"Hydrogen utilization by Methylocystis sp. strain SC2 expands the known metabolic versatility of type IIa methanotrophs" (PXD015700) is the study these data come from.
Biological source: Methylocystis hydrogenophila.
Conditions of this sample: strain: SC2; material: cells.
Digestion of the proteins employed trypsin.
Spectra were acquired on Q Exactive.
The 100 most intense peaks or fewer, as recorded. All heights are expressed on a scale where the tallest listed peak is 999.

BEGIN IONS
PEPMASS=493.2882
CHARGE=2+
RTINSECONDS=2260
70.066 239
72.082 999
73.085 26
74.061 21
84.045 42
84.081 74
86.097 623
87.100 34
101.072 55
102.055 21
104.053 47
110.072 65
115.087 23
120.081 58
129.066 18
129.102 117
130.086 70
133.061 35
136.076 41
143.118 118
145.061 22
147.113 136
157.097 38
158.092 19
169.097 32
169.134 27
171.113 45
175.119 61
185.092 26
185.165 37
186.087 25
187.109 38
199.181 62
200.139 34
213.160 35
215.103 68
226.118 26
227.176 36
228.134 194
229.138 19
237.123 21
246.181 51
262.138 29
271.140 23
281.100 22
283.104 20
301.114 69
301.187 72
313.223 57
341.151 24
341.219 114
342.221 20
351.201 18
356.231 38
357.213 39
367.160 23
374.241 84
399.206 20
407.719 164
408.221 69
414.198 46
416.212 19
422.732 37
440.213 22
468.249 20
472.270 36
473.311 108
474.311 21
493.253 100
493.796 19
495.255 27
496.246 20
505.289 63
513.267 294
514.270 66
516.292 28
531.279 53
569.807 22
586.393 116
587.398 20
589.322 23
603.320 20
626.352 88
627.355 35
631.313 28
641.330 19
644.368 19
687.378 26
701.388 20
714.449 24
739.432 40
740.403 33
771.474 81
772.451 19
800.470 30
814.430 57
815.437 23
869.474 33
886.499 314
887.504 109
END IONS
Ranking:
* VDGQLVQVK - 99%
Mass error: +1.5 ppm
Explained intensity: 63%
Cleavages seen: 8 of 8
Protein match: Large ribosomal subunit protein uL6 (rplF, A0ABX6EKT1)
Protein positions: 19-27
Peak labels:
m/z 72.082: immonium V
m/z 73.085: immonium V 13C
m/z 84.045: immonium Q-NH3
m/z 84.081: immonium K-NH3
m/z 86.097: immonium L/I
m/z 87.100: immonium L/I 13C
m/z 101.072: immonium Q
m/z 129.102: y1-H2O+
m/z 130.086: y1-NH3+
m/z 147.113: y1+
m/z 158.092: internal GQ-CO
m/z 185.165: internal LV-CO
m/z 186.087: internal GQ
m/z 187.109: a2+
m/z 200.139: internal VQ-CO
m/z 213.160: internal LV
m/z 215.103: b2+
m/z 228.134: internal VQ
m/z 229.138: internal VQ 13C
m/z 246.181: y2+
m/z 301.114: internal DGQ
m/z 341.219: internal QLV
m/z 342.221: internal QLV 13C
m/z 356.231: y3-H2O+
m/z 357.213: y3-NH3+
m/z 374.241: y3+
m/z 414.198: internal DGQL
m/z 473.311: y4+
m/z 474.311: y4+ 13C
m/z 495.255: b5-H2O+
m/z 496.246: b5-NH3+
m/z 513.267: b5+
m/z 514.270: b5+ 13C
m/z 586.393: y5+
m/z 587.398: y5+ 13C
m/z 714.449: y6+
m/z 771.474: y7+
m/z 869.474: y8-NH3+
m/z 886.499: y8+
m/z 887.504: y8+ 13C